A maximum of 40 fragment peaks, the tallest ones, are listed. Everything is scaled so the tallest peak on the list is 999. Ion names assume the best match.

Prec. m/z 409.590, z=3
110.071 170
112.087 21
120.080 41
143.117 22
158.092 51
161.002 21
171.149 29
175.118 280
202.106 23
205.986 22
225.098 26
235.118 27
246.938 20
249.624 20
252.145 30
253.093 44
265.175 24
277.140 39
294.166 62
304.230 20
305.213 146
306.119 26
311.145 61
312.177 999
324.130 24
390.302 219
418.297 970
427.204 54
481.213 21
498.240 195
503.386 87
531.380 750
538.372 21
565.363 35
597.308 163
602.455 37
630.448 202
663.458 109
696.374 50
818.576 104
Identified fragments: {"175.12": "y1 +R", "312.18": "y2 +H", "427.20": "y3 +D", "498.24": "y4 +A", "249.62": "y4++", "597.31": "y5 +V", "696.37": "y6 +V", "418.30": "b1 +[+304.2071]-L", "531.38": "b2 +L", "630.45": "b3 +V", "158.09": "y1-NH3", "294.17": "y2-H2O", "481.21": "y4-NH3", "390.30": "a1", "503.39": "a2", "602.46": "a3", "225.10": "DH-CO internal", "253.09": "DH internal", "324.13": "ADH internal", "110.07": "immonium H", "112.09": "immonium R-NH3", "305.21": "tag ion"}
Candidate: [+304.2071]-LLVVADHR
Confidence in the match: near certain
Could also be: none found
Modified residues: a TMTpro tag on the N-terminus | Theoretical neutral mass: 1225.7467 Da | Explained intensity: 87% | Source protein: Disintegrin and metalloproteinase domain-containing protein 17 (Adam17, Q9Z0F8) | Taxon: Mus musculus

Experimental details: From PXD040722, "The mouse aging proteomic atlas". This one is from Mus musculus. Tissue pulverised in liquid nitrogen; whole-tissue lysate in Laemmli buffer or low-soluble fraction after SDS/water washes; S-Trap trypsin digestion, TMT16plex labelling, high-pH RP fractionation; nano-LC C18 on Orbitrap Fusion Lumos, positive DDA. Conditions of this sample: strain: C57BL/6J; genotype: wild type; mixed in run: ages 6, 15, 24 and 30 months. Enzymatic digestion was performed using trypsin. Measured on Orbitrap Fusion Lumos.